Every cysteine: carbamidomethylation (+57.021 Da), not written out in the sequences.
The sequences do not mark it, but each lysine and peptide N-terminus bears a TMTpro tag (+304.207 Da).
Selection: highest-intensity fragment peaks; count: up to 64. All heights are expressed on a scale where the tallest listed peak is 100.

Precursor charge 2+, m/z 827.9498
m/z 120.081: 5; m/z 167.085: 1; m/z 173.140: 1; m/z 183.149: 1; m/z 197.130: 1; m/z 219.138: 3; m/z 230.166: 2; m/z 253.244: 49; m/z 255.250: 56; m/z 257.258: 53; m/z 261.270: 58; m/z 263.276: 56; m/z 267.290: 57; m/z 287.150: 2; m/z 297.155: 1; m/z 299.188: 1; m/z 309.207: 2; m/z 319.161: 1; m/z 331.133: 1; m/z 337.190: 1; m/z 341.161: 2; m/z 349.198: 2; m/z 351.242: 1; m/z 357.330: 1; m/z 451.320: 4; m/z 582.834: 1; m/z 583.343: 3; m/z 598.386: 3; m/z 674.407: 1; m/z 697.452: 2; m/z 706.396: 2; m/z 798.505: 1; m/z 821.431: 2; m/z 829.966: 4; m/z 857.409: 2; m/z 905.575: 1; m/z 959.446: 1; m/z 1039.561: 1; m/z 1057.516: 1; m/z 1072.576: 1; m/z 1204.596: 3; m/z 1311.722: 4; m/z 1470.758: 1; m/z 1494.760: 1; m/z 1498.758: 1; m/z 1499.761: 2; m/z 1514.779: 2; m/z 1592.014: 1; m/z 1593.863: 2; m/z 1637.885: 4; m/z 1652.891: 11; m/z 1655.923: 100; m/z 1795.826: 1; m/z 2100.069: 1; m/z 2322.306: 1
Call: FMCNTVFK
Confidence: 0.90
Modifications: only the fixed ones
Molecular formula: C63[13C]14H121N13[15N]4O18S2
Monoisotopic mass: 1653.8868 Da
Precursor error: -1.1 ppm
Share of listed intensity explained: 4%
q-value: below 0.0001
Measured neutral mass: 1653.885 Da
Order not shown by the fragments: F1-M2, C3-N4
Interpreted peaks: 451.320 is y1, 598.386 is y2, 697.452 is y3, 798.505 is y4, 1072.576 is y6, 857.409 is b4, 1057.516 is b6, 1204.596 is b7, 120.081 is imm(F)

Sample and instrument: Sample origin: Cricetulus griseus. Experimental condition: run type: fraction series; strain: CHO-K1 GS; material: cells; extract: tryptic peptides, high pH reversed-phase fraction; fraction: fraction 4. Digestion of the proteins employed trypsin. Acquisition instrument: timsTOF Pro.